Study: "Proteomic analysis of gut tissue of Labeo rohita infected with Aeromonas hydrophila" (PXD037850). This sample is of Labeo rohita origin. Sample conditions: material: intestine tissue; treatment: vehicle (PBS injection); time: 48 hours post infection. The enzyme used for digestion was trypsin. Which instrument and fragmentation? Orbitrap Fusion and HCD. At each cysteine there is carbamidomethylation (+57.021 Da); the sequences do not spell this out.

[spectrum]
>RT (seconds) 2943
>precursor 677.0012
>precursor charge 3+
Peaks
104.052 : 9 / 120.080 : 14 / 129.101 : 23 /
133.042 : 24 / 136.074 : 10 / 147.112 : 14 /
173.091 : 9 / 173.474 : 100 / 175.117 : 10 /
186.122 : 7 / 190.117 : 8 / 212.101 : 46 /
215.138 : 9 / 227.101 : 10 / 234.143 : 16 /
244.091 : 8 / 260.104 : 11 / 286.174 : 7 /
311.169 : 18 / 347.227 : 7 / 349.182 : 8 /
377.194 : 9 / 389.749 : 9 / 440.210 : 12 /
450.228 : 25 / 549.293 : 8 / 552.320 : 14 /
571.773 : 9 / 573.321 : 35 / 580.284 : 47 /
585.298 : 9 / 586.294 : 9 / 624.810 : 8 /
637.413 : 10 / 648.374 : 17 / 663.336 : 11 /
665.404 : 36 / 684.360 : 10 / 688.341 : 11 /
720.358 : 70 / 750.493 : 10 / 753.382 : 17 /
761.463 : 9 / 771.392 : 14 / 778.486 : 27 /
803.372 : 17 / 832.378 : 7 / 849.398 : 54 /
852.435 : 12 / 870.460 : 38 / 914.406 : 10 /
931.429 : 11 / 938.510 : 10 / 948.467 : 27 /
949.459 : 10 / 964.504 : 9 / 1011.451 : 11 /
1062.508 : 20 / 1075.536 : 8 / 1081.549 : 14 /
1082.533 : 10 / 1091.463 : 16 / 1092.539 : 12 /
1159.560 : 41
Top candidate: QGRPIILCCQDDPEISK 99%
Chemical formula: C84H141N25O29S2; Matched intensity: 29%; Organism: Labeo rohita
What each peak is:
665.404 b6
573.321 y5
778.486 b7
133.042 imm C(cam)
129.101 y1-H2O
648.374 b6-NH3
803.372 y7
234.143 y2
1091.463 y9
552.320 b5
147.112 y1
688.341 y6
931.429 y8
637.413 a6
914.406 y8-NH3
750.493 a7
938.510 b8
761.463 b7-NH3
389.749 b7++
347.227 y3